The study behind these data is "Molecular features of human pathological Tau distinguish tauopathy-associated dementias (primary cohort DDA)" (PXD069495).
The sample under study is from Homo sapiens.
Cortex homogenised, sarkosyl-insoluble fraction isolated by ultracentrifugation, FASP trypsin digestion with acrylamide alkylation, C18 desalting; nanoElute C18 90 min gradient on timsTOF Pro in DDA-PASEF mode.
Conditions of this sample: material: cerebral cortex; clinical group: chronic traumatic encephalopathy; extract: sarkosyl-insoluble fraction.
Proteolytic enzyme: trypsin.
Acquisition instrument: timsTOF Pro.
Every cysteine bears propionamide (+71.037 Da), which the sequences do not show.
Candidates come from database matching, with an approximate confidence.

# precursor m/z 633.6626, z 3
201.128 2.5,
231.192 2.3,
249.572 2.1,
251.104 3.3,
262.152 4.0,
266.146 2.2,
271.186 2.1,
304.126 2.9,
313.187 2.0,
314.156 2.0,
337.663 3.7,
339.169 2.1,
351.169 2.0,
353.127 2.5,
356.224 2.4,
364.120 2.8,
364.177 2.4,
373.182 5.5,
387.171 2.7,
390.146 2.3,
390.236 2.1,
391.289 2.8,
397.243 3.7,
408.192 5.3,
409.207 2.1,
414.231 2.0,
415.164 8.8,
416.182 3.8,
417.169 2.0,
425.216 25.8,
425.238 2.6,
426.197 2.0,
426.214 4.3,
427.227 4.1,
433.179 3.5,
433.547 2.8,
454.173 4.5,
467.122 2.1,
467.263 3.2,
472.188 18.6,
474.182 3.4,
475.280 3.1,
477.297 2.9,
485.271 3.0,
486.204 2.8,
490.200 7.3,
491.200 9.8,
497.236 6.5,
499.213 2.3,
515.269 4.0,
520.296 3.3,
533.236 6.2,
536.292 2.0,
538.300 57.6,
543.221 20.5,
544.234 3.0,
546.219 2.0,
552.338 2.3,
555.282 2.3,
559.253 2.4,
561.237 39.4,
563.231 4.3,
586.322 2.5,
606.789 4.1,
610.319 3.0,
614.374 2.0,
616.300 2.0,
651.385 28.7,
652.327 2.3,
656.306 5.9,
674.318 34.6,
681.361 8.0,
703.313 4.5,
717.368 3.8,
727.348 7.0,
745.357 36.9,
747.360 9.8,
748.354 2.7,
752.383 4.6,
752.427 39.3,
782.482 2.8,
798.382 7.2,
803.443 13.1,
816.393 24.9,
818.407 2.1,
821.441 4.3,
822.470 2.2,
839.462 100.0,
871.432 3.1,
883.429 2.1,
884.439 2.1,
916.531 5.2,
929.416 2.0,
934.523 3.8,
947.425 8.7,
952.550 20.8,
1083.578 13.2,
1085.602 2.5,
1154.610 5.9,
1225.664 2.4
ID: [+27.9949]-AMTTGAIAAMLSTILYSR (prob. 0.70); else AMTT[+27.9949]GAIAAMLSTILYSR (prob. 0.10)
Protein: Proteasome subunit beta type-1 (PSMB1, P20618)
Position in protein: 110-127
Ion assignments for the leading candidate: 251.10 -> internal YS, 262.15 -> y2, 313.19 -> internal GAIA, 408.19 -> y3-NH3, 415.16 -> b4-H2O, 425.22 -> y3, 433.18 -> b4, 472.19 -> b5-H2O, 490.20 -> b5, 520.30 -> y4-H2O, 533.24 -> a6, 538.30 -> y4, 543.22 -> b6-H2O, 561.24 -> b6, 651.39 -> y5, 656.31 -> b7-H2O, 674.32 -> b7, 727.35 -> b8-H2O, 745.36 -> b8, 752.43 -> y6, 798.38 -> b9-H2O, 816.39 -> b9, 821.44 -> y7-H2O, 839.46 -> y7, 929.42 -> b10-H2O, 934.52 -> y8-H2O, 947.43 -> b10, 952.55 -> y8, 1083.58 -> y9, 1154.61 -> y10, 1225.66 -> y11